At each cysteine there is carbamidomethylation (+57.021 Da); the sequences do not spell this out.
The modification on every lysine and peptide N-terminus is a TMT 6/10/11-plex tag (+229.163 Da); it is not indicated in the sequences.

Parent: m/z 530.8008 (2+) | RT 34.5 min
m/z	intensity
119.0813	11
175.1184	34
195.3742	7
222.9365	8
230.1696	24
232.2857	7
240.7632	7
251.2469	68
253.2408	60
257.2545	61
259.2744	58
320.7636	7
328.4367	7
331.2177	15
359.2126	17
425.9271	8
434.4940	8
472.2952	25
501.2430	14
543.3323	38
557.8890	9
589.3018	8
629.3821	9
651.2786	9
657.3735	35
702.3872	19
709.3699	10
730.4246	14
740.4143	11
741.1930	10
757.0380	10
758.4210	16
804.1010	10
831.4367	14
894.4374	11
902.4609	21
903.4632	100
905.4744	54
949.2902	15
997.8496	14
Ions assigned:
175.1184,y_1 +R
589.3018,y_5
702.3872,y_6 +L
359.2126,b_1 +E
472.2952,b_2 +L
543.3323,b_3 +A
657.3735,b_4 +N
758.4210,b_5 +T
501.2430,y_4-NH3
740.4143,b_5-H2O
331.2177,a_1
629.3821,a_4
730.4246,a_5
230.1696,whole tag
Proposed sequence: ELANTQR (prob. 98%)
Error: -0.5 ppm | Explained intensity: 32% | Cleavages seen: 6 of 6 | Order not fixed by the main ion series: none

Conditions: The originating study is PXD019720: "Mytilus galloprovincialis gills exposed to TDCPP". In terms of species, the sample is from Mytilus galloprovincialis. Conditions of this sample: run type: fraction series; material: gills; mixed conditions: control, solvent control (acetone) and TDCPP 10 µg/L at 7 and 28 days; extract: high pH reversed-phase peptide fraction; fraction: fraction 1. The protein sample was treated with trypsin for digestion. MS used: LTQ Orbitrap Elite.